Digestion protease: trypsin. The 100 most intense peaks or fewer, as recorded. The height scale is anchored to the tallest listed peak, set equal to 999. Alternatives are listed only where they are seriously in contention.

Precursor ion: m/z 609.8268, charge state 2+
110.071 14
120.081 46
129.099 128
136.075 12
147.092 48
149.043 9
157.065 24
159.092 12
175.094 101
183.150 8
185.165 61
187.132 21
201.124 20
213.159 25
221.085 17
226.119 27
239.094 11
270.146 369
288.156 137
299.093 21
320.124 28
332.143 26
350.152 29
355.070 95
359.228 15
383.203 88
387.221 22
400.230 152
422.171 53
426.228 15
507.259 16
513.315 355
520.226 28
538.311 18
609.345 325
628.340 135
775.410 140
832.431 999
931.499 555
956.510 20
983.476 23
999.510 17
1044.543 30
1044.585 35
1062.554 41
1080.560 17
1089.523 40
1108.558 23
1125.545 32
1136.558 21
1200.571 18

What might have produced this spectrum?
SSIVGFDLPQR
Confidence in the match: 0.99

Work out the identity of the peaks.
y7 = 832.431, y8 = 931.499, b3-18 = 270.146, y4 = 513.315, y3 = 400.230, y6 = 775.410, b3 = 288.156, y5 = 628.340, y3-17 = 383.203, int(IV-28) = 185.165, imm(F) = 120.081, y9 = 1044.585, b10 = 1044.543, int(GFD) = 320.124, int(PQ) = 226.119, int(IV) = 213.159, b4 = 387.221, int(SI) = 201.124, a4 = 359.228

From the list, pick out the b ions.
b3, b4 and b10.

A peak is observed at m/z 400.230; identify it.
m/z 400.230 is labelled y3, which refers to the last 3 residues (PQR), charge 1+.

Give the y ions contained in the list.
y3, y4, y5, y6, y7, y8 and y9.